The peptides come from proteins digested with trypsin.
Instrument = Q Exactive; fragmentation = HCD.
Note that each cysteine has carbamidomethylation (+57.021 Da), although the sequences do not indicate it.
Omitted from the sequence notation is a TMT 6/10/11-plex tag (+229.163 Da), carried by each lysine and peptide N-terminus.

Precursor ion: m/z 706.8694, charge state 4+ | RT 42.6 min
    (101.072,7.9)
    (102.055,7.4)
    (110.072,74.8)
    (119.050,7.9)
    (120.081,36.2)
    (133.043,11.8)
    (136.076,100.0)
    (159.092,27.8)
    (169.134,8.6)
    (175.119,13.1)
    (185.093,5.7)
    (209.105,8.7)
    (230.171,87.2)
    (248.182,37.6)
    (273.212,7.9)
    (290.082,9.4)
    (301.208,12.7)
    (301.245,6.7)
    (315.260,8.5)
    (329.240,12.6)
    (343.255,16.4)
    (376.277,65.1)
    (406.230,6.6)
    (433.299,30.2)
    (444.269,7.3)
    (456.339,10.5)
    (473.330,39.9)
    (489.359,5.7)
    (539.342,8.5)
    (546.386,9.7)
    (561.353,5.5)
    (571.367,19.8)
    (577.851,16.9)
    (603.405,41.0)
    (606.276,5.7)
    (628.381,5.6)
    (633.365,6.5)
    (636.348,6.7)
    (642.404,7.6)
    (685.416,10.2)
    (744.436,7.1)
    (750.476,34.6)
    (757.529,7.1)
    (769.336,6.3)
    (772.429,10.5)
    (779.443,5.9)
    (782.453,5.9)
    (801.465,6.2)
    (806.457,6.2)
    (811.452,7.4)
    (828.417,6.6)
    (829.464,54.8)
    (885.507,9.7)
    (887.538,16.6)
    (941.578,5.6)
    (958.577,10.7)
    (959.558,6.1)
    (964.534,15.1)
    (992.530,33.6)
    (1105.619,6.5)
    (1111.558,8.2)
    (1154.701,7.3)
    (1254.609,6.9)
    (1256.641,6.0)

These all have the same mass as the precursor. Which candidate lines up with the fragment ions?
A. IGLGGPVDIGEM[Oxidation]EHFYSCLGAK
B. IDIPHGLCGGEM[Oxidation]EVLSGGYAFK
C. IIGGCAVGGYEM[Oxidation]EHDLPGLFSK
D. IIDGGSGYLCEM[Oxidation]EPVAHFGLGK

Candidate D. Totals of matched b and y ions: 2 for A, 3 for B, 3 for C and 19 for D.

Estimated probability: 0.99
Peak annotations: imm(E) (102.055), imm(H) (110.072), imm(F) (120.081), imm(C(cam)) (133.043), imm(Y) (136.076), internal AH (209.105), whole tag (230.171), internal CE (290.082), a1 (315.260), b1 (343.255), y1 (376.277), y2 (433.299), y6++ (444.269), b2 (456.339), y3 (546.386), b3 (571.367), y9++ (577.851), y4 (603.405), b4 (628.381), y10-H2O++ (633.365), b5 (685.416), y5 (750.476), b6 (772.429), a7 (801.465), b7-H2O (811.452), b7 (829.464), y6 (887.538), y7 (958.577), a8 (964.534), b8 (992.530), b9 (1105.619), y9 (1154.701)